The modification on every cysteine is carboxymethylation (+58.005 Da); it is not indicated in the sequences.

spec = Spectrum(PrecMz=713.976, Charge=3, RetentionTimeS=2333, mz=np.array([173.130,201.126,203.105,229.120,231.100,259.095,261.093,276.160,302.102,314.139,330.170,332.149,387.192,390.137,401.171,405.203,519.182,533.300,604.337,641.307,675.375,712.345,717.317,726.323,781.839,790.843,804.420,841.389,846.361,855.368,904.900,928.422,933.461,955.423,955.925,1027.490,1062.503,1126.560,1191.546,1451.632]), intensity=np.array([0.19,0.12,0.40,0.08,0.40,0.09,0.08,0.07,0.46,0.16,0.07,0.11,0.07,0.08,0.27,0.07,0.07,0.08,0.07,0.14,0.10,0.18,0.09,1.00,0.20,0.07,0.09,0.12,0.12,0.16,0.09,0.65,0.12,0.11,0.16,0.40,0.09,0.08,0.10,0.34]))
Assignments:
y2	276.16
y3	405.20
y3++	203.11
y4	533.30
y5	604.34
y6	675.38
y7	804.42
y8	933.46
y9	1062.50
y10	1191.55
y12	1451.63
y12++	726.32
y13++	790.84
y14++	855.37
y15++	904.90
y16++	955.42
b2	231.10
b3	332.15
y3-H2O	387.19
y12-H2O++	717.32
y13-H2O++	781.84
y14-H2O++	846.36
b3-H2O	314.14
TV-CO internal	173.13
TV internal	201.13
VE internal	229.12
EE internal	259.10
PM[Dioxidation] internal	261.09
ETV internal	330.17
EPM[Dioxidation] internal	390.14
EEAA internal	401.17
EEPM[Dioxidation] internal	519.18
y16++ M+1	955.93
Best candidate: TETVEEPM[Dioxidation]EEEEAAKEEK [fairly confident, 85%]; else none of these [doubtful, 15%]
Modifications: dioxidation on M8
Theoretical neutral mass: 2138.9049 Da
Share of listed intensity explained: 72%
Cleavages seen: 14 of 17

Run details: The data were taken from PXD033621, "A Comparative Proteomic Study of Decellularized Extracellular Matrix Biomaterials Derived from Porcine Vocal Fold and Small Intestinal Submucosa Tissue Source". The sample derives from Sus scrofa. Conditions of this sample: material: small intestinal submucosa; treatment: decellularized (commercial). Protein digestion was performed with trypsin. Instrument | Orbitrap Fusion.